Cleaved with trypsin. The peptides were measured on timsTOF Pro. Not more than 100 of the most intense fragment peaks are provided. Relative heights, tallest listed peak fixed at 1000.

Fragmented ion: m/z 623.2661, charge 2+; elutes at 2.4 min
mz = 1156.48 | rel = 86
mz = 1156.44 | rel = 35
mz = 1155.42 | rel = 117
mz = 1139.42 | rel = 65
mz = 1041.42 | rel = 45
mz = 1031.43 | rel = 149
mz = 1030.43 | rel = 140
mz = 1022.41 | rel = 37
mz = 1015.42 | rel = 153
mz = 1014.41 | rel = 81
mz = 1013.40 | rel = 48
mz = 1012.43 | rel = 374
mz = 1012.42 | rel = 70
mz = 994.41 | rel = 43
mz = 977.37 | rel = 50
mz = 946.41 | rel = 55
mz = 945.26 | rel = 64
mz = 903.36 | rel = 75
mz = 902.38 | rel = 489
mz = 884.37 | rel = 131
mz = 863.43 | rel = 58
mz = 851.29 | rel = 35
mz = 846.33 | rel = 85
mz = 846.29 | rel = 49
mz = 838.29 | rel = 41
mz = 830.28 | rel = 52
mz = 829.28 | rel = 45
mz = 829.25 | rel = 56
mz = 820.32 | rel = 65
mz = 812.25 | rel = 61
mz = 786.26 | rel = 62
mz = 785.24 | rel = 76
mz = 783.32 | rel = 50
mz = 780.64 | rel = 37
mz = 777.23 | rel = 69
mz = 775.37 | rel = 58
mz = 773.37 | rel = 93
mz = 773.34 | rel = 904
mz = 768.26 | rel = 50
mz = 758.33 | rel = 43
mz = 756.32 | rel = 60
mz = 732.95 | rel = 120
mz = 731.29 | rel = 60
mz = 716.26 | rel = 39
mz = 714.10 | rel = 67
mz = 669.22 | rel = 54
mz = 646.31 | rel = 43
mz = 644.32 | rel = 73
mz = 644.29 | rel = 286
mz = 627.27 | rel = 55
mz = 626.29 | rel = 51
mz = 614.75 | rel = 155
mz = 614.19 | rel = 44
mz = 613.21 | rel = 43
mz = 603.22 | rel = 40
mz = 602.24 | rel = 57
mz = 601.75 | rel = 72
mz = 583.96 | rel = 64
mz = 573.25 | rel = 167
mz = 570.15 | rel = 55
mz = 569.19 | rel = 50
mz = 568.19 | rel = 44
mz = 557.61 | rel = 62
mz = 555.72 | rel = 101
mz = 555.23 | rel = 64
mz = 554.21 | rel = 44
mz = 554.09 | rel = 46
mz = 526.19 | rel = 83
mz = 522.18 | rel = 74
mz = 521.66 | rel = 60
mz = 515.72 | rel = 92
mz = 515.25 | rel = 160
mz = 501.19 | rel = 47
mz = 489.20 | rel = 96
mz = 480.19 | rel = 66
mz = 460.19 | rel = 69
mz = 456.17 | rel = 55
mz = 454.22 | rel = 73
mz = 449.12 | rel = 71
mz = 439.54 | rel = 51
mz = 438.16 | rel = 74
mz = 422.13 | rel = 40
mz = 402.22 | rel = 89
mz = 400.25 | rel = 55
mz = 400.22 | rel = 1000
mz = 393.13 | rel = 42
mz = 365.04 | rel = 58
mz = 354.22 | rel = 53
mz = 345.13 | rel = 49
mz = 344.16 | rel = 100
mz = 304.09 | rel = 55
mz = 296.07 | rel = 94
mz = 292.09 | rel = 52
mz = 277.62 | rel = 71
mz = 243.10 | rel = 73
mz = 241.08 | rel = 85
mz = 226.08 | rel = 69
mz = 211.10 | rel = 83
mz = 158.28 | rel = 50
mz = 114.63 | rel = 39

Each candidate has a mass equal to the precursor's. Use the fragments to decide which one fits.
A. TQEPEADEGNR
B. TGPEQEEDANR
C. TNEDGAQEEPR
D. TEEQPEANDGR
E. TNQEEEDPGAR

Option E. Matches (b and y ions) = 0 for A, 0 for B, 3 for C, 2 for D and 9 for E.

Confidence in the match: 99%
Peaks accounted for:
400.22	y4
773.34	y7
902.38	y8
1012.43	y9-H2O
644.29	y6
515.25	y5
614.75	parent-NH3++
1031.43	y9 iso1
1030.43	y9
884.37	y8-H2O
344.16	b3
515.72	y9++
731.29	b6
756.32	y7-NH3
602.24	b5
456.17	b4-NH3
627.27	y6-NH3
626.29	y6-H2O
846.29	b7
1013.40	y9-NH3
501.19	internal-NQEE
829.28	b7-NH3